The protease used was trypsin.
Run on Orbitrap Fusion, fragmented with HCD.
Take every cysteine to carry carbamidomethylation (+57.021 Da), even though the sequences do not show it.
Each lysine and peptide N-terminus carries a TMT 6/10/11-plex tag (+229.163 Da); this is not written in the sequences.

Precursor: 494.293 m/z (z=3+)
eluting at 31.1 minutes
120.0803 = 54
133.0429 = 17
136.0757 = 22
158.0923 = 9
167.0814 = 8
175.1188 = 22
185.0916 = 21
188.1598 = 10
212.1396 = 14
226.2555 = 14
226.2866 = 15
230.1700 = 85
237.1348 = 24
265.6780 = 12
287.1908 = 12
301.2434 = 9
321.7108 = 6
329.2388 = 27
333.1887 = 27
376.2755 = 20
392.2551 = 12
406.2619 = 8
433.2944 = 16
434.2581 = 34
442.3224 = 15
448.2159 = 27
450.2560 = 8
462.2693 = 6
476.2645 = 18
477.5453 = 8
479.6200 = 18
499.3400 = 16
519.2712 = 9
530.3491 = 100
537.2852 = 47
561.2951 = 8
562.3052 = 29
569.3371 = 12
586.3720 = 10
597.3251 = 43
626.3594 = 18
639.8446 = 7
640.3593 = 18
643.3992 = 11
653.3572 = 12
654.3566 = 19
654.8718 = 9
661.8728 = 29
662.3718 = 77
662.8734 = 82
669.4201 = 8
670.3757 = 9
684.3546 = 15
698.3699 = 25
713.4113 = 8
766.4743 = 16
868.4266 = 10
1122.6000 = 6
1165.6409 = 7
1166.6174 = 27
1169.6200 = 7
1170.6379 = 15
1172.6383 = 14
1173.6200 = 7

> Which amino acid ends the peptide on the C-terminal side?
K (lysine).

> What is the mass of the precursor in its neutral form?
Computed: 1479.857 Da. Method: (m/z − 1.00728) × 3.

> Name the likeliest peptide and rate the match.
GFYTPRPGK
Match probability: 99%
Alternative assignments: n/a

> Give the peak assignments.
imm. F 120.0803 | imm. Y 136.0757 | tag ion 230.1700 | y3²⁺ 265.6780 | b1 287.1908 | y1 376.2755 | y5²⁺ 392.2551 | a2 406.2619 | y2 433.2944 | b2 434.2581 | b6²⁺ 476.2645 | y3 530.3491 | b3 597.3251 | y4-NH3 669.4201 | a4 670.3757 | b4 698.3699 | y5-NH3 766.4743

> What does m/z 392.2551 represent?
m/z 392.2551: y5²⁺, the last 5 residues (PRPGK), charge 2+.

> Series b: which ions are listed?
b1, b2, b3, b4 and b6.

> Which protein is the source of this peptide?
E3 ubiquitin-protein ligase UBR5 (UBR5, O95071), residues 2512 to 2520.

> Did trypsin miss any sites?
Missed cleavages: none.